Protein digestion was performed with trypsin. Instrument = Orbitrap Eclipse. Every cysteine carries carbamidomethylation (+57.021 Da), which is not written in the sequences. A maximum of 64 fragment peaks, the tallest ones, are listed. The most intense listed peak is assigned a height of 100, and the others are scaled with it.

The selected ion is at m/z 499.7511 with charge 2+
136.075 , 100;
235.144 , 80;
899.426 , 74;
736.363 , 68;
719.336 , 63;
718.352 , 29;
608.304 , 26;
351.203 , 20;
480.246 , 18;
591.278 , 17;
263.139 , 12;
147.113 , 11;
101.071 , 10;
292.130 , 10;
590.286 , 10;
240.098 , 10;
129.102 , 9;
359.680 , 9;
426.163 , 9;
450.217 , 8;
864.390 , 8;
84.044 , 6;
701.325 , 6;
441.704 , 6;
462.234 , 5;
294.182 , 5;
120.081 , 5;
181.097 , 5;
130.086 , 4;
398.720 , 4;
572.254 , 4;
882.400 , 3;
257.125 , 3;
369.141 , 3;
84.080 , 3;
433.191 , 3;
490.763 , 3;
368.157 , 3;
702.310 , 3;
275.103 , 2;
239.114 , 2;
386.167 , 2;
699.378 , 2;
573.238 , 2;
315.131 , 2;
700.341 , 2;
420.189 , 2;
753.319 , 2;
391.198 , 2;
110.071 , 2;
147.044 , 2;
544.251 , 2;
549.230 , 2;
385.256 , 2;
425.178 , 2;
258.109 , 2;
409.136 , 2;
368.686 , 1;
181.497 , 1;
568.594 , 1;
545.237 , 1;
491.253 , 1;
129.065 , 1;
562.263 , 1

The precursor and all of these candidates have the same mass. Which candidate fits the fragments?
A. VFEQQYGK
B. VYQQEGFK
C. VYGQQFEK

B, which is VYQQEGFK. Matched b and y fragment ions: 3 for A, 11 for B and 6 for C.

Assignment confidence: very strong
Fragment matches:
* 84.044 = imm(E-H2O)
* 84.080 = imm(K-NH3)
* 101.071 = imm(Q)
* 120.081 = imm(F)
* 129.102 = y1-H2O
* 130.086 = y1-NH3
* 136.075 = imm(Y)
* 147.113 = y1
* 235.144 = a2
* 240.098 = QE-H2O internal
* 257.125 = QQ internal
* 258.109 = QE internal
* 263.139 = b2
* 292.130 = YQ internal
* 294.182 = y2
* 315.131 = QEG internal
* 351.203 = y3
* 359.680 = y6-H2O++
* 368.157 = QQE-H2O internal
* 368.686 = y6++
* 386.167 = QQE internal
* 391.198 = b3
* 420.189 = YQQ internal
* 441.704 = y7-NH3++
* 450.217 = y7++
* 462.234 = y4-H2O
* 480.246 = y4
* 549.230 = YQQE internal
* 591.278 = y5-NH3
* 608.304 = y5
* 718.352 = y6-H2O
* 719.336 = y6-NH3
* 736.363 = y6
* 882.400 = y7-NH3
* 899.426 = y7